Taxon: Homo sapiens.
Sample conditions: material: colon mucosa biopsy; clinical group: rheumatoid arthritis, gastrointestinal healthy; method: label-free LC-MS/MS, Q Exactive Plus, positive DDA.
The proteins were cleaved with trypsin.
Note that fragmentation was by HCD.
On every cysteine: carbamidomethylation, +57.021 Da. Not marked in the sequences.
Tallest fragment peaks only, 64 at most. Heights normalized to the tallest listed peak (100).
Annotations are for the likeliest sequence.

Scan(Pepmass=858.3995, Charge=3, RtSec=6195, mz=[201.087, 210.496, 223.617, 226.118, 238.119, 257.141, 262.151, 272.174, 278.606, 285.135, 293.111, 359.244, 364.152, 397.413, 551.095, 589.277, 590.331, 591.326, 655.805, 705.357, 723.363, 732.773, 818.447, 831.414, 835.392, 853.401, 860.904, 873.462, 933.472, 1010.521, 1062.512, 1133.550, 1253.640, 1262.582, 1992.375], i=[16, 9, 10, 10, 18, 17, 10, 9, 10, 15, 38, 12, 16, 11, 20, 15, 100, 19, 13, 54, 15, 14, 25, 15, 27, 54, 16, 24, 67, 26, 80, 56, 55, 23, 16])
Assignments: [(262.151, "y2 +SR"), (590.331, "y6"), (705.357, "y7 +D"), (818.447, "y8 +L"), (933.472, "y9 +D"), (1062.512, "y10 +E"), (1133.550, "y11 +A"), (1262.582, "y12 +E"), (853.401, "b7"), (655.805, "b12++"), (835.392, "b7-H2O"), (201.087, "int. AE")]
Call: LQQHQSMPGTMAEAEDLDGGTLSR picked at isotope +1, 0.90
Theoretical neutral mass: 2571.1694 Da
Share of listed intensity explained: 56%
Bonds covered: 9 of 23
Organism: Homo sapiens
Order taken from the database: L1-M7, P8-A12, G19-L22, S23-R24